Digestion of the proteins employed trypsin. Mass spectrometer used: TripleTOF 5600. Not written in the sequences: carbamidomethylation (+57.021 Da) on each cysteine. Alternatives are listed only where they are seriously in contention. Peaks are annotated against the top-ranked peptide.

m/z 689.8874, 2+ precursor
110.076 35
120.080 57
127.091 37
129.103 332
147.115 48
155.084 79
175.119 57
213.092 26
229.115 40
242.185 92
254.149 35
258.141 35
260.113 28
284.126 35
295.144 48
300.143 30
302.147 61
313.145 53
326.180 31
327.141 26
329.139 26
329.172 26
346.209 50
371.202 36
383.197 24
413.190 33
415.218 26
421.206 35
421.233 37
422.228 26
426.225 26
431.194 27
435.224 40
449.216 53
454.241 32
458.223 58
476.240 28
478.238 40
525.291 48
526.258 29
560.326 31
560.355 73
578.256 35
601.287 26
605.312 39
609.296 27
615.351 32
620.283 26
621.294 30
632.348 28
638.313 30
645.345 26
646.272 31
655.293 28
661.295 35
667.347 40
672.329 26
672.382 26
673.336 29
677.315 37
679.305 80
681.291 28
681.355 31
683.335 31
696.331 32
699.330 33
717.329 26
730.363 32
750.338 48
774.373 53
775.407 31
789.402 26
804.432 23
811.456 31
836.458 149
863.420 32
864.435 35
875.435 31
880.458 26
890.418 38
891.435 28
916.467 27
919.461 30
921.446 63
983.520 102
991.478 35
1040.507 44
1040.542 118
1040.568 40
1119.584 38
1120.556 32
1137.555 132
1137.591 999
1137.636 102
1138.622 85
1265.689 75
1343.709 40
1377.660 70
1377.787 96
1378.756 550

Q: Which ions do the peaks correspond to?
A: 147.115 is y1 +K; 346.209 is y3 +AQ; 836.458 is y7; 983.520 is y8 +F; 1040.542 is y9 +G; 1137.591 is y10 +P; 1265.689 is y11 +K; 242.185 is b2 +LK; 129.103 is y1-18; 258.141 is y2-17; 1119.584 is y10-18; 1120.556 is y10-17; 672.382 is b6-18; 302.147 is internal-PGF; 415.218 is internal-ETLA; 449.216 is internal-PGFF; 679.305 is internal-PGFFET; 120.080 is imm F

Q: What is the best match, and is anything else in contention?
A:
1. LKPGFFETLAQK (confidence 99%)

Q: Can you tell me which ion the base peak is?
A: The ion at m/z 1137.591 is y10, corresponding to the last 10 residues (PGFFETLAQK), charge 1+.

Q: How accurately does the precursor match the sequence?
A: Theory gives m/z 689.8901; the error is then -3.9 ppm.

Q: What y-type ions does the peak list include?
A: y1, y3, y7, y8, y9, y10 and y11.